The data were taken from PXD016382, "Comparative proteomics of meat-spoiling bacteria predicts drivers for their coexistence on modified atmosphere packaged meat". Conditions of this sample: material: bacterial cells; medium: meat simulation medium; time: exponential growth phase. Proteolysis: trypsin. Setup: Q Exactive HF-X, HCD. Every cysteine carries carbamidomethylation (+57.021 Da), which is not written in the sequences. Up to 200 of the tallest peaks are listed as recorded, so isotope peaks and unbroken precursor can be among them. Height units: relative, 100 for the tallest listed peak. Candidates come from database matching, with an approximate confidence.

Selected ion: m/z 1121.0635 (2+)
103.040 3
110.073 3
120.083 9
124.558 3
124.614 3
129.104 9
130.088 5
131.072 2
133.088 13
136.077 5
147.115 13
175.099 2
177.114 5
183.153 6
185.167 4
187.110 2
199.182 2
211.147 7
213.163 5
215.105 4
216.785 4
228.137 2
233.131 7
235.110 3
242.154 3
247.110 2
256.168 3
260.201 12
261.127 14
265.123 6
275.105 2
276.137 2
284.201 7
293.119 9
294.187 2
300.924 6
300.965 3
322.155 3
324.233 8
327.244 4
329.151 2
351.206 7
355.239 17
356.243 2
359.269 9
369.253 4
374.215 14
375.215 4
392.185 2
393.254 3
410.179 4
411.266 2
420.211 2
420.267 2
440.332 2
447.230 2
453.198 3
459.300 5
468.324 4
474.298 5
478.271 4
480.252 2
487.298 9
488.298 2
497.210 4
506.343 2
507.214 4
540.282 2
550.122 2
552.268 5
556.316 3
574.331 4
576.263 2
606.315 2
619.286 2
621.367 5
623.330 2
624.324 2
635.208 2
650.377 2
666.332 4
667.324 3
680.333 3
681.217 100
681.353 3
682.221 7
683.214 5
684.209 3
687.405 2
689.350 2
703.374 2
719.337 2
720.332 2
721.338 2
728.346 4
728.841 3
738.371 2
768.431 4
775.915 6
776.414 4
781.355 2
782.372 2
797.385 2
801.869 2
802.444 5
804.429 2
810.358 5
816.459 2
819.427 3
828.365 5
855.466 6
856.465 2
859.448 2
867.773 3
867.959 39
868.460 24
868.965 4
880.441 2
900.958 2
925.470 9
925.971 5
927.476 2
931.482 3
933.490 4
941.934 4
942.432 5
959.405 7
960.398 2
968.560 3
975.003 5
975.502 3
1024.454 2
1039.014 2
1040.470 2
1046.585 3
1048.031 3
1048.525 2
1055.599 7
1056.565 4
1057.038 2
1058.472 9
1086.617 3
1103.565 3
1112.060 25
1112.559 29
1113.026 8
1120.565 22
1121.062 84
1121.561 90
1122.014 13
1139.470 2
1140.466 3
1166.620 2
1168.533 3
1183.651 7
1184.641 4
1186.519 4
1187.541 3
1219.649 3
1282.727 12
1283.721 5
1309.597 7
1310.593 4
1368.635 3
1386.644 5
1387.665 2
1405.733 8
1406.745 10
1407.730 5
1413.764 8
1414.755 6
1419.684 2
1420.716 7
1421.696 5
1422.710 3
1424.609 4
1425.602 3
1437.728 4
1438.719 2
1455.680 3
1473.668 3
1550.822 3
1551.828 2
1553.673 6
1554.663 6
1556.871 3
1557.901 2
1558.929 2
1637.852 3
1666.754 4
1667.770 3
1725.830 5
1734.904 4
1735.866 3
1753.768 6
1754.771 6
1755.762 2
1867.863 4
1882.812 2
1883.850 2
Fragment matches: 147.115 y1 +K | 260.201 y2 +I | 359.269 y3 +V | 474.298 y4 +D | 621.367 y5 +F | 768.431 y6 +F | 855.466 y7 +S | 968.560 y8 +L | 1055.599 y9 +S | 1183.651 y10 +Q | 1282.727 y11 +V | 1413.764 y12 +M | 1550.822 y13 +H | 775.915 y13++ | 1637.852 y14 +S | 819.427 y14++ | 1734.904 y15 +P | 867.959 y15++ | 925.470 y16++ +D | 975.003 y17++ +V | 293.119 b2 +EY | 392.185 b3 +V | 507.214 b4 +D | 828.365 b7 +PSH | 959.405 b8 +M | 1058.472 b9 +V | 1186.519 b10 +Q | 1386.644 b12 +SL | 1473.668 b13 +S | 941.934 b16++ +FFD | 129.104 y1-H2O | 130.088 y1-NH3 | 1166.620 y10-NH3 | 859.448 y15-NH3++ | 1048.031 y18-NH3++ | 275.105 b2-H2O | 810.358 b7-H2O | 1040.470 b9-H2O | 1168.533 b10-H2O | 1368.635 b12-H2O | 1455.680 b13-H2O | 728.346 b13-H2O++ | 801.869 b14-H2O++ | 1039.014 b18-H2O++ | 265.123 a2 | 1112.060 parent-H2O++ | 1121.062 parent++ | 322.155 internal PSH | 410.179 internal FFD | 453.198 internal PSHM | 497.210 internal SFFD | 552.268 internal PSHMV | 110.073 immonium H | 120.083 immonium F | 136.077 immonium Y | 728.841 b13-H2O++ M+1 | 776.414 y13++ M+1 | 856.465 y7 M+1 | 868.460 y15++ M+1 | 868.965 y15++ M+2 | 925.971 y16++ M+1 | 942.432 b16++ M+1 | 975.502 y17++ M+1 | 1048.525 y18-NH3++ M+1 | 1112.559 parent-H2O++ M+1 | 1121.561 parent++ M+1 | 1283.721 y11 M+1 | 1551.828 y13 M+1
Top hit: EYVDPSHMVQSLSFFDVIK
P(correct): 99%
Modified residues: none
Molecular formula: C103H153N23O31S
Calculated monoisotopic mass: 2240.0824 Da
Mass error: +13.4 ppm
Share of listed intensity explained: 48%
Backbone bonds with an ion: 17 of 18
Measured neutral mass: 2240.112 Da